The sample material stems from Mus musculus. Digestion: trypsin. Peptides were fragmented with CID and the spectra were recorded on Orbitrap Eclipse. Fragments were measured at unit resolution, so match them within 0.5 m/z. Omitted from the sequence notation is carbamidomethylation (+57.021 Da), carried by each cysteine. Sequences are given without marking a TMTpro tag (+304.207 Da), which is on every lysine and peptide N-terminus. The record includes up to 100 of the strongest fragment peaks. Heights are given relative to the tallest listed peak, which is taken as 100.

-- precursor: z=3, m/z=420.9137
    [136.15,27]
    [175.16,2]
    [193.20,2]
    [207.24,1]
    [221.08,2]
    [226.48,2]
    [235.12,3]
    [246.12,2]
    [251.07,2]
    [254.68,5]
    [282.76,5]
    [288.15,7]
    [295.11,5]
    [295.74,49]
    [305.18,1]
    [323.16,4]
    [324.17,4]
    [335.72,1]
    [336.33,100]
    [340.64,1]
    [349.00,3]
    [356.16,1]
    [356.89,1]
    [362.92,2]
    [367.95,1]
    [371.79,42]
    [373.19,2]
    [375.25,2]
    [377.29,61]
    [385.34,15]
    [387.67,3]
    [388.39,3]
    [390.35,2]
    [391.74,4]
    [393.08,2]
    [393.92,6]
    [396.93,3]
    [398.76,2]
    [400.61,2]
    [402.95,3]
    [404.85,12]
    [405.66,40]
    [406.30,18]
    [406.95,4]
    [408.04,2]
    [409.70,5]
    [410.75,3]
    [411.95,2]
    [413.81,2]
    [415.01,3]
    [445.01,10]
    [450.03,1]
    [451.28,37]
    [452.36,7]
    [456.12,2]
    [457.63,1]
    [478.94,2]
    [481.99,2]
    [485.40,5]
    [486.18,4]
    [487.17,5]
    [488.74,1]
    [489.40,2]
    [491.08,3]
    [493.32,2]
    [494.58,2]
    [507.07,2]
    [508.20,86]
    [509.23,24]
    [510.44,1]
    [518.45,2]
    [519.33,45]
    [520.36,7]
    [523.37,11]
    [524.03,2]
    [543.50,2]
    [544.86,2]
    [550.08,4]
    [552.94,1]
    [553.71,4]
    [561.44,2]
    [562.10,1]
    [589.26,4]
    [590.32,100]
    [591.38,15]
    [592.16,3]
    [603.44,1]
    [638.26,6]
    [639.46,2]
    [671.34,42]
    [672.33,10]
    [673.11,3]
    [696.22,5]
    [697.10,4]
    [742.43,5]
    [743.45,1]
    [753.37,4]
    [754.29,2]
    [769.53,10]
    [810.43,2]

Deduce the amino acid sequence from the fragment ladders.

Since the precursor at m/z 420.9137 has charge 3+, its neutral mass is 1259.719 Da.

y series from the C-terminal end, starting value H2O + H+ (19.018):
y1 175.16: +156.14 = R
y2 288.15: +112.99 = L/I
y3 451.28: +163.13 = Y
y4 508.20: +56.92 = G
y5 671.34: +163.14 = Y
y6 742.43: +71.09 = A
Beyond the last y ion, up to the whole peptide (MH+): 518.30 = possibly D + V, or L/I + T, after taking off the terminal +304.21 (order not shown)

b ions: N-terminus first, starting mass one proton (1.007):
b1 406.30: +405.29 = T with the terminal +304.21
b2 519.33: +113.03 = L/I
b3 590.32: +70.99 = A
b4 753.37: +163.05 = Y
b5 810.43: +57.06 = G
Remainder from the last b ion to MH+ minus water: 432.29 = a gap consistent with K(+304.21)

The matching peptide is TIAYGYIR; 1259.720 Da is its calculated mass. These steps cannot tell L from I.

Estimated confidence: secure, 99%
Labelled peaks: 175.16 y(1) | 288.15 y(2) | 451.28 y(3) | 508.20 y(4) | 254.68 y(4) 2+ | 671.34 y(5) | 336.33 y(5) 2+ | 742.43 y(6) | 371.79 y(6) 2+ | 406.30 b(1) | 519.33 b(2) | 590.32 b(3) | 295.74 b(3) 2+ | 753.37 b(4) | 377.29 b(4) 2+ | 810.43 b(5) | 405.66 b(5) 2+ | 136.15 immonium Y | 452.36 y(3) isotope | 509.23 y(4) isotope | 520.36 b(2) isotope | 591.38 b(3) isotope | 672.33 y(5) isotope | 743.45 y(6) isotope | 754.29 b(4) isotope